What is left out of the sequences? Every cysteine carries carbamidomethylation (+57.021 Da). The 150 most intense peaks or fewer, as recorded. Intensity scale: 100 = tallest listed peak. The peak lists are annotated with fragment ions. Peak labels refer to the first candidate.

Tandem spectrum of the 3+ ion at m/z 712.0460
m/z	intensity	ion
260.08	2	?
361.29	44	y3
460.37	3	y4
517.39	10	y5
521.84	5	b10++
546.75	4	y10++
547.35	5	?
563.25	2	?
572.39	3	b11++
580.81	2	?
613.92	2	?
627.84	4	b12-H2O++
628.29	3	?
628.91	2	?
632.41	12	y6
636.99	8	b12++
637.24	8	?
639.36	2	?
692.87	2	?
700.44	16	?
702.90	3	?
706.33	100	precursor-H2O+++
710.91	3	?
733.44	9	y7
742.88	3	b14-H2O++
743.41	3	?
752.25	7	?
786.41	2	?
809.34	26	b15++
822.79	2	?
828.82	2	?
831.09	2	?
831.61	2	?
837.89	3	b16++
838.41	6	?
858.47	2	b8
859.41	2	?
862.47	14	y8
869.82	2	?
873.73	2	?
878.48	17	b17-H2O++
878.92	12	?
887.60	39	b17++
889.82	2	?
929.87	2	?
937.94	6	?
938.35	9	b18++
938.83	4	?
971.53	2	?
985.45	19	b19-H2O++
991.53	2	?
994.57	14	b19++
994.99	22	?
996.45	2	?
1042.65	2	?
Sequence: GKDLDSELLATEETDGVTLK, 99%
Modified residues: none
Formula: C90H152N22O37
Intensity explained: 72%
Cleavages seen: 11 of 19
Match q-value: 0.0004
From protein: Adenylylsulfate reductase, beta subunit (dsmv_0619, S7UPH6)
Protein positions: 120-139
Residues the ladder does not order: G1-L8, L9-A10

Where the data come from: Organism of origin: Desulfococcus multivorans DSM 2059. Recorded for this sample: strain: 1be1 (DSM 2059); material: cells; extract: whole-cell lysate, tryptic digest (soluble proteins, shotgun). The digesting enzyme was trypsin. MS used: Bruker Daltonics amaZon series. Fragment tolerance: 0.5 m/z.